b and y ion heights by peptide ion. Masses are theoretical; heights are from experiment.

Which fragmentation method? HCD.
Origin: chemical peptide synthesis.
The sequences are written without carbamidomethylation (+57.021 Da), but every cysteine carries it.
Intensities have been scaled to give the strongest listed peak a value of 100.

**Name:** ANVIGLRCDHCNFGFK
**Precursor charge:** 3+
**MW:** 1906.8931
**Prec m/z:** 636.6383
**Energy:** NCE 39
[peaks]
147.1128 / 40 [y(1)+]
186.0873 / 100 [b(2)+]
285.1557 / 15 [b(3)+]
294.1812 / 16 [y(2)+]
351.2027 / 21 [y(3)+]
498.2711 / 15 [y(4)+]
568.7851 / 2 [b(10)++]
612.3140 / 7 [y(5)+]
670.7848 / 4 [y(10)++]
755.8375 / 12 [y(12)++]
772.3447 / 10 [y(6)+]
812.3796 / 10 [y(13)++]
909.4036 / 8 [y(7)+]
999.5040 / 4 [b(9)+]

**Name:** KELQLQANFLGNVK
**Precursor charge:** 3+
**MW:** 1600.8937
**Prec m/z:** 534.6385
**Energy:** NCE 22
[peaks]
147.1128 / 5 [y(1)+]
246.1812 / 4 [y(2)+]
250.1474 / 5 [b(4)++]
258.1448 / 3 [b(2)+]
265.6685 / 6 [y(5)++]
306.6894 / 18 [b(5)++]
339.2027 / 12 [y(6)++]
360.2242 / 4 [y(3)+]
370.7187 / 39 [b(6)++]
371.2289 / 25 [b(3)+]
396.2242 / 12 [y(7)++]
406.2372 / 26 [b(7)++]
417.2456 / 97 [y(4)+]
431.7427 / 8 [y(8)++]
463.2587 / 17 [b(8)++]
495.7720 / 10 [y(9)++]
499.2875 / 50 [b(4)+]
530.3297 / 100 [y(5)+]
536.7929 / 43 [b(9)++]
552.3140 / 11 [y(10)++]
593.3350 / 4 [b(10)++]
612.3715 / 49 [b(5)+]
616.3433 / 3 [y(11)++]
621.8457 / 1 [b(11)++]
672.8853 / 3 [y(12)++]
677.3981 / 57 [y(6)+]
678.8671 / 2 [b(12)++]
728.4014 / 2 [b(13)++]
740.4301 / 35 [b(6)+]
791.4410 / 51 [y(7)+]
811.4672 / 22 [b(7)+]
862.4781 / 60 [y(8)+]
925.5101 / 21 [b(8)+]
990.5367 / 6 [y(9)+]
1072.5786 / 11 [b(9)+]

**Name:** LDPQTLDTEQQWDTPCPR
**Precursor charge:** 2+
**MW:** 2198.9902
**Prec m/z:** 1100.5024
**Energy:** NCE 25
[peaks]
175.1190 / 1 [y(1)+]
229.1183 / 1 [b(2)+]
272.1717 / 9 [y(2)+]
326.1711 / 1 [b(3)+]
432.2024 / 2 [y(3)+]
454.2296 / 5 [b(4)+]
529.2551 / 33 [y(4)+]
555.2773 / 19 [b(5)+]
630.3028 / 26 [y(5)+]
668.3614 / 15 [b(6)+]
745.3298 / 14 [y(6)+]
783.3883 / 6 [b(7)+]
873.8912 / 1 [y(14)++]
884.4360 / 4 [b(8)+]
931.4091 / 17 [y(7)+]
986.4469 / 100 [y(16)++]
1013.4786 / 5 [b(9)+]
1043.9603 / 2 [y(17)++]
1059.4677 / 10 [y(8)+]
1141.5371 / 4 [b(10)+]
1187.5262 / 10 [y(9)+]
1269.5957 / 6 [b(11)+]
1316.5688 / 8 [y(10)+]
1417.6165 / 12 [y(11)+]
1455.6750 / 4 [b(12)+]
1532.6434 / 20 [y(12)+]
1570.7020 / 4 [b(13)+]
1645.7275 / 9 [y(13)+]
1671.7496 / 3 [b(14)+]
1746.7751 / 7 [y(14)+]
1928.8331 / 1 [b(16)+]

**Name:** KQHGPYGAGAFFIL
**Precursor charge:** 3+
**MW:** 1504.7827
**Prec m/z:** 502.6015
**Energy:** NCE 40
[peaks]
132.1019 / 88 [y(1)+]
245.1860 / 25 [y(2)+]
257.1608 / 4 [b(2)+]
356.1823 / 3 [b(6)++]
384.6930 / 8 [b(7)++]
394.2197 / 8 [b(3)+]
420.2116 / 14 [b(8)++]
448.7223 / 60 [b(9)++]
451.2412 / 8 [b(4)+]
484.2408 / 100 [b(10)++]
557.7751 / 33 [b(11)++]
631.3093 / 4 [b(12)++]
711.3573 / 16 [b(6)+]
768.3787 / 6 [b(7)+]
839.4158 / 12 [b(8)+]
896.4373 / 16 [b(9)+]
967.4744 / 67 [b(10)+]
1114.5428 / 34 [b(11)+]
1261.6113 / 3 [b(12)+]

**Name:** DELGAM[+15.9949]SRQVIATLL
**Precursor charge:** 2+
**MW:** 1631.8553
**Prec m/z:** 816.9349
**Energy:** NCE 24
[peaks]
132.1019 / 2 [y(1)+]
245.0768 / 14 [b(2)+]
245.1860 / 40 [y(2)+]
346.2336 / 21 [y(3)+]
358.1609 / 8 [b(3)+]
415.1823 / 4 [b(4)+]
417.2708 / 20 [y(4)+]
486.2195 / 4 [b(5)+]
502.7269 / 8 [b(9)++]
530.3548 / 9 [y(5)+]
552.2611 / 51 [b(10)++]
608.8032 / 65 [b(11)++]
633.2549 / 4 [b(6)+]
644.3217 / 58 [b(12)++]
694.8456 / 100 [b(13)++]
720.2869 / 1 [b(7)+]
751.3876 / 16 [b(14)++]
876.3880 / 3 [b(8)+]
913.5829 / 1 [y(8)+]
1000.6149 / 3 [y(9)+]
1004.4466 / 6 [b(9)+]
1103.5150 / 36 [b(10)+]
1147.6504 / 3 [y(10)+]
1216.5990 / 43 [b(11)+]
1218.6875 / 1 [y(11)+]
1275.7090 / 5 [y(12)+]
1287.6361 / 35 [b(12)+]
1388.6838 / 18 [b(13)+]
1501.7679 / 1 [b(14)+]

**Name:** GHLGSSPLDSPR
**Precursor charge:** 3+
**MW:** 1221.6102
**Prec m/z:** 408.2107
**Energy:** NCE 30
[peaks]
175.1190 / 16 [y(1)+]
195.0876 / 16 [b(2)+]
272.1717 / 12 [y(2)+]
308.1717 / 10 [b(3)+]
318.6586 / 7 [b(7)++]
342.6874 / 19 [y(6)++]
359.2037 / 51 [y(3)+]
365.1932 / 8 [b(4)+]
452.2252 / 4 [b(5)+]
474.2307 / 100 [y(4)+]
476.2302 / 3 [b(10)++]
539.2573 / 51 [b(6)+]
587.3148 / 32 [y(5)+]
684.3675 / 10 [y(6)+]

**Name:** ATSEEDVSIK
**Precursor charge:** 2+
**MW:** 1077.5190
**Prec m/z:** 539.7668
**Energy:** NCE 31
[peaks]
147.1128 / 29 [y(1)+]
173.0921 / 35 [b(2)+]
260.1969 / 15 [y(2)+]
345.6871 / 2 [y(6)++]
347.2289 / 36 [y(3)+]
446.2973 / 18 [y(4)+]
453.7244 / 7 [y(8)++]
504.2482 / 3 [y(9)++]
561.3243 / 20 [y(5)+]
690.3668 / 46 [y(6)+]
819.4094 / 31 [y(7)+]
906.4415 / 100 [y(8)+]
1007.4891 / 5 [y(9)+]

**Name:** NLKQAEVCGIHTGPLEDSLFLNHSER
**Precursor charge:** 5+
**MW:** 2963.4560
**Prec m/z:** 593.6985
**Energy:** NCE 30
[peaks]
175.1190 / 26 [y(1)+]
228.1343 / 29 [b(2)+]
264.6299 / 6 [y(4)++]
304.1616 / 7 [y(2)+]
321.6513 / 14 [y(5)++]
342.6874 / 20 [b(6)++]
356.2292 / 7 [b(3)+]
378.1934 / 31 [y(6)++]
391.1936 / 24 [y(3)+]
392.2216 / 7 [b(7)++]
451.7276 / 100 [y(7)++]
470.2383 / 9 [b(13)+++]
484.2878 / 19 [b(4)+]
508.2696 / 49 [y(8)++]
528.2525 / 32 [y(4)+]
540.2839 / 6 [b(15)+++]
551.7856 / 63 [y(9)++]
555.3250 / 21 [b(5)+]
572.2847 / 18 [y(15)+++]
609.2991 / 96 [y(10)++]
617.9710 / 25 [y(16)+++]
642.2954 / 64 [y(5)+]
673.8204 / 59 [y(11)++]
674.6729 / 35 [y(18)+++]
676.3430 / 9 [b(12)++]
684.3675 / 74 [b(6)+]
688.3457 / 8 [b(19)+++]
704.8537 / 80 [b(13)++]
728.0164 / 85 [y(19)+++]
730.3624 / 14 [y(12)++]
753.3801 / 18 [b(14)++]
755.3795 / 60 [y(6)+]
761.0392 / 37 [y(20)+++]
778.8888 / 11 [y(13)++]
783.4359 / 23 [b(7)+]
807.3995 / 17 [y(14)++]
809.9221 / 27 [b(15)++]
857.9234 / 11 [y(15)++]
902.4479 / 44 [y(7)+]
926.4528 / 15 [y(16)++]

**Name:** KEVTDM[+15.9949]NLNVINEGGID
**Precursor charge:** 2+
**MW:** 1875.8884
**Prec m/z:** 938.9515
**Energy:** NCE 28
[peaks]
134.0448 / 2 [y(1)+]
247.1288 / 36 [y(2)+]
258.1448 / 4 [b(2)+]
304.1503 / 5 [y(3)+]
357.2133 / 15 [b(3)+]
361.1718 / 34 [y(4)+]
458.2609 / 9 [b(4)+]
474.2288 / 4 [b(8)++]
490.2144 / 32 [y(5)+]
531.2502 / 22 [b(9)++]
573.2878 / 15 [b(5)+]
580.7844 / 60 [b(10)++]
604.2573 / 66 [y(6)+]
637.3265 / 17 [b(11)++]
694.3480 / 16 [b(12)++]
717.3414 / 37 [y(7)+]
720.3232 / 13 [b(6)+]
758.8692 / 55 [b(13)++]
787.3799 / 20 [b(14)++]
815.8907 / 53 [b(15)++]
816.4098 / 26 [y(8)+]
834.3662 / 14 [b(7)+]
872.4327 / 12 [b(16)++]
930.4527 / 21 [y(9)+]
947.4503 / 46 [b(8)+]
1061.4932 / 48 [b(9)+]
1157.5797 / 3 [y(11)+]
1160.5616 / 100 [b(10)+]
1273.6456 / 89 [b(11)+]
1387.6886 / 17 [b(12)+]
1516.7312 / 5 [b(13)+]